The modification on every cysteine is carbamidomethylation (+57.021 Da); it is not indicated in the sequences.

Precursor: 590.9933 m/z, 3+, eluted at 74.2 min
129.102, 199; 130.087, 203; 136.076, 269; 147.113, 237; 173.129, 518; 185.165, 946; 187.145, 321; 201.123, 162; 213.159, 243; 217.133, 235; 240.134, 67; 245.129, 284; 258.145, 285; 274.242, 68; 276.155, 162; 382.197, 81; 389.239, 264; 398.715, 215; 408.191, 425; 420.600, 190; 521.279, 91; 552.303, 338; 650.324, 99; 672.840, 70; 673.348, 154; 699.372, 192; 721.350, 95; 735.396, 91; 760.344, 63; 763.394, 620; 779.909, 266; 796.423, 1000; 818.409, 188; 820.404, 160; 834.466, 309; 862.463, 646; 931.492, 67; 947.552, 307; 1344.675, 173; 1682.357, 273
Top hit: LVTLNAEVIPFYLEK + a sodium ion in place of a proton (+21.982 Da) (site open) [90%]
Protein's organism: Drosophila melanogaster; Measured neutral mass: 1769.958 Da
Peak identities:
796.42	y6
185.17	a2
862.46	b8
763.39	b7
173.13	int. VT-CO
408.19	int. PFY
552.30	y4
834.47	a8
258.15	y2-H2O
245.13	int. PF
136.08	Imm-Y
779.91	y13 2+
389.24	y3
213.16	b2
147.11	y1
217.13	int. PF-CO
398.72	y6 2+
130.09	y1-NH3
129.10	y1-H2O
699.37	y5
1344.68	y11
201.12	int. VT
276.16	y2
735.40	a7
521.28	int. IPFY
672.84	y11 2+

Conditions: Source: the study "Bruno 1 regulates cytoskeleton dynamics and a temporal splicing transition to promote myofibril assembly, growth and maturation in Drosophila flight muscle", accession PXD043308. Sample species: Drosophila melanogaster. Sample conditions: material: flight muscle. Protease for the digest: trypsin. The peptide ions were fragmented by HCD; the mass spectrometer was Q Exactive HF.